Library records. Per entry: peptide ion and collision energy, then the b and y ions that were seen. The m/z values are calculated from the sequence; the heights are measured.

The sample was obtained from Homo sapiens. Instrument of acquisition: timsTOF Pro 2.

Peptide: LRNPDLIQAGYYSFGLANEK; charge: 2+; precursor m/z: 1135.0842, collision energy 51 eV
270.1924	53	b2
390.1983	87	y3
461.2354	66	y4
596.3151	100	b5
631.3409	64	y6
709.3992	17	b6
822.4832	45	b7
865.4414	34	y8
950.5418	55	b8
1021.5789	68	b9
1695.8489	9	b15

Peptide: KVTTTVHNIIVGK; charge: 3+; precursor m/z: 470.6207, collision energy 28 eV
265.1891	5	y5^2
384.2242	74	b7^2
416.2867	23	y4
441.2456	57	b8^2
497.7876	68	b9^2
541.3218	100	y10^2
591.8457	46	y11^2
630.3821	46	b6
632.3746	32	b12^2
643.4138	46	y6
767.4410	27	b7
780.4727	37	y7
879.5411	69	y8
1081.6365	16	y10
1107.6521	29	b10

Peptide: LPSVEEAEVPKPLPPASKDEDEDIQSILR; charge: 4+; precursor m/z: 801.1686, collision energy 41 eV
211.1441	39	b2
397.2445	49	b4
488.3191	46	y4
526.2871	57	b5
616.3777	100	y5
638.8428	73	b12^2
655.3297	45	b6
695.3848	41	b13^2
726.3668	48	b7
729.4617	43	y6
730.8650	70	y12^2
774.3810	53	y13^2
792.4376	35	b15^2
809.8996	28	y14^2
844.4887	50	y7
855.4094	26	b8
858.4260	56	y15^2
871.4722	73	b17^2
906.9523	51	y16^2
954.4778	54	b9
973.5313	25	y8
993.0331	27	b19^2
1012.0208	65	y18^2
1076.0682	34	y19^2
1088.5582	14	y9
1124.5946	26	y20^2
1179.6256	31	b11
1217.6008	23	y10
1274.1687	17	y23^2
1276.6783	28	b12
1332.6278	38	y11
1338.6899	24	y24^2
1389.7625	21	b13

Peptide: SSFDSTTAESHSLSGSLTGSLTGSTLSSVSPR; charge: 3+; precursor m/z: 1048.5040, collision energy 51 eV
359.2037	60	y3
437.1667	60	b4
632.3362	67	y6
745.4203	80	y7
846.4680	49	y8
898.4026	100	b18^2
933.5000	94	y9
990.5214	68	y10
1077.4952	74	b22^2
1091.5691	70	y11
1150.4647	73	b11
1204.6532	9	y12

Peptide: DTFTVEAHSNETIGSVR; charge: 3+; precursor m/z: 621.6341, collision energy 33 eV
465.1980	67	b4
531.3250	32	y5
550.2782	94	y10^2
585.7968	60	y11^2
632.3726	49	y6
650.3180	99	y12^2
699.8522	100	y13^2
761.4152	79	y7
875.4581	42	y8
1099.5491	56	y10

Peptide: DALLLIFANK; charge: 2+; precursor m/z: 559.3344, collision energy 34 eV
261.1557	35	y2
300.1554	37	b3
332.1928	55	y3
413.2395	22	b4
479.2613	62	y4
526.3235	35	b5
592.3453	73	y5
639.4076	31	b6
705.4294	100	y6
818.5134	68	y7
931.5975	19	y8

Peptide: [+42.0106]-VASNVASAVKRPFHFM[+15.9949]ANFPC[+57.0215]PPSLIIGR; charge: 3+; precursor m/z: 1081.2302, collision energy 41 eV
611.8488	7	b12^2
685.8661	52	y12^2
755.4774	7	y7
794.9023	100	y14^2
827.4467	35	b15^2
936.4829	81	b17^2
936.9660	7	y16^2
1370.7250	37	y12
1449.2332	30	b26^2
1588.7975	48	y14
1653.8860	30	b15

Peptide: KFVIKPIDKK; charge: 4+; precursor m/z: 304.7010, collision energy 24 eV
252.1630	61	y4^2
275.2078	69	y2
276.1707	84	b2
375.2391	55	b3
390.2347	71	y3
503.3188	32	y4
600.3715	100	y5
728.4665	38	y6
841.5505	40	y7

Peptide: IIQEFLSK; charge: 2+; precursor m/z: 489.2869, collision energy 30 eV
234.1448	32	y2
347.2289	57	y3
494.2973	33	y4
623.3399	34	y5
631.3450	22	b5
751.3985	100	y6
864.4825	36	y7

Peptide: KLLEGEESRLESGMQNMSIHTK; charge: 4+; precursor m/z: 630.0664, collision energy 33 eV
355.2704	24	b3
385.2194	31	y3
400.2134	8	b7^2
484.3130	15	b4
498.3035	11	y4
521.7800	29	b9^2
541.3344	12	b5
545.2626	20	y9^2
585.3355	15	y5
617.2894	22	y11^2
642.8433	17	b11^2
670.3770	16	b6
681.8107	19	y12^2
686.3594	24	b12^2
714.8701	100	b13^2
716.3760	35	y6
780.3903	54	b14^2
799.4196	3	b7
830.4189	14	y7
844.4196	20	b15^2
901.4411	19	b16^2
924.4406	13	y16^2
958.4775	7	y8
966.9613	14	b17^2
1017.4726	15	y18^2
1042.5527	8	b9
1067.0194	12	b19^2
1081.9939	17	y19^2
1089.5179	15	y9
1155.6368	11	b10
1428.7329	10	b13
1559.7734	14	b14